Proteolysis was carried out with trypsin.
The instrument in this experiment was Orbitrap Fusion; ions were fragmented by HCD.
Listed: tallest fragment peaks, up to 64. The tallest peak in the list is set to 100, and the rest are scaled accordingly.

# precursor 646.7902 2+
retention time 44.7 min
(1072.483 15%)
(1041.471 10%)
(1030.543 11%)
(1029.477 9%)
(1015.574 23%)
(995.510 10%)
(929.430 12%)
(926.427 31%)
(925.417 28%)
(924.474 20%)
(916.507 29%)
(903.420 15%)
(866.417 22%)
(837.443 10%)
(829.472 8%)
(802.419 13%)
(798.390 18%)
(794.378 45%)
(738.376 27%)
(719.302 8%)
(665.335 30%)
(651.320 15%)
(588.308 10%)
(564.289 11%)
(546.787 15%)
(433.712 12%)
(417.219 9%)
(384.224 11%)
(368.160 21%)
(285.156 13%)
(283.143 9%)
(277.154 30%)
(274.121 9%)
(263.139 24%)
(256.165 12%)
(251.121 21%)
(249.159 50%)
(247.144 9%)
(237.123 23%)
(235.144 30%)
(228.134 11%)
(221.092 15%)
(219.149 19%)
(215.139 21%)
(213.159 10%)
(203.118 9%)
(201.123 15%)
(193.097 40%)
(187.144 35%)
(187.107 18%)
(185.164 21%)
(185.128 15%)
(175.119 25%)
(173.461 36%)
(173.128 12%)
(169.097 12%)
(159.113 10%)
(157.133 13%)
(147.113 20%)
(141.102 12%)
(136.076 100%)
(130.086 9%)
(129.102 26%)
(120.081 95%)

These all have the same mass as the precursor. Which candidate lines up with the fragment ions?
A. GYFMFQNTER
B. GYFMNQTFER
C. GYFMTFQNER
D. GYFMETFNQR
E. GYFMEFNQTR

Pick D, GYFMETFNQR. b and y ion matches: 6 for A, 6 for B, 6 for C, 9 for D and 7 for E.

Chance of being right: 0.99
Fragment ions:
* 175.119 = y1
* 417.219 = y3
* 564.289 = y4
* 665.335 = y5
* 794.378 = y6
* 925.417 = y7
* 1072.483 = y8
* 221.092 = b2
* 368.160 = b3
* 193.097 = a2
* 120.081 = imm(F)
* 136.076 = imm(Y)
* 926.427 = y7 13C